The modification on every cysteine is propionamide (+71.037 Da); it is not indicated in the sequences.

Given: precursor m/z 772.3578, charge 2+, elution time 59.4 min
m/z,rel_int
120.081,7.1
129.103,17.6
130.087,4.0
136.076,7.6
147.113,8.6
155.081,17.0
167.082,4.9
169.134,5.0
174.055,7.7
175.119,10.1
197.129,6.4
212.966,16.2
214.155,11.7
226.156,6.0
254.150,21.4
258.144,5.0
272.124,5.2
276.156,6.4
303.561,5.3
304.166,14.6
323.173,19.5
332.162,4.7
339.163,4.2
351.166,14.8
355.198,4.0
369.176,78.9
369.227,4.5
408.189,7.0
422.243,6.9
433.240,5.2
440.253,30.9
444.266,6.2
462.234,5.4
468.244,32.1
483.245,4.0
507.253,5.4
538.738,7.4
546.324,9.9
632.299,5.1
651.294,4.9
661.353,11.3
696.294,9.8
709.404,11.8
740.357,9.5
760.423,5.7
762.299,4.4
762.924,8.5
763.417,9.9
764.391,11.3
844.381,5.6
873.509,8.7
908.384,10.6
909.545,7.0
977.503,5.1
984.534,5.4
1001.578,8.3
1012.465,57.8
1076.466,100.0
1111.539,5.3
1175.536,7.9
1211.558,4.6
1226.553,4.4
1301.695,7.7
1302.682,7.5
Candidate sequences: {"PGVDVPAPDM[Oxidation]STGER": 0.99}
Mods: oxidation on M10
Calculated mass: 1542.6984 Da
Explained intensity: 58%
Cleavages seen: 8 of 14
Neutral mass: 1542.701 Da
Specificity: one end was not made by the enzyme
Order not fixed by the main ion series: P1-G2, P6-A7, P8-D9, M10-S11, T12-E14
Fragment annotation:
* 175.119 = y1
* 462.234 = y4
* 696.294 = y6
* 908.384 = y8
* 1076.466 = y10
* 538.738 = y10^2
* 1175.536 = y11
* 155.081 = b2
* 254.150 = b3
* 369.176 = b4
* 468.244 = b5
* 632.299 = y6-64
* 844.381 = y8-64
* 1012.465 = y10-64
* 1111.539 = y11-64
* 351.166 = b4-18
* 226.156 = a3
* 440.253 = a5
* 740.357 = prec-64^2
* 169.134 = VP-28 internal
* 197.129 = VP internal
* 272.124 = GVD internal

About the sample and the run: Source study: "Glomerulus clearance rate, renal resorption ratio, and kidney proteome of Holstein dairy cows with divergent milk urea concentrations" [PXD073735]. Biological source: Bos taurus. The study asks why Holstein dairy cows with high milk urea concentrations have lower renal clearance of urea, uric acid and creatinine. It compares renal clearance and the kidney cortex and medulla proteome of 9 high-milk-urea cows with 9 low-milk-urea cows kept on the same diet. Sample conditions: strain: German Holstein; material: kidney cortex and medulla; medium: total mixed ration, 15% crude protein. Proteins were proteolysed with trypsin. Data were collected on Q Exactive HF.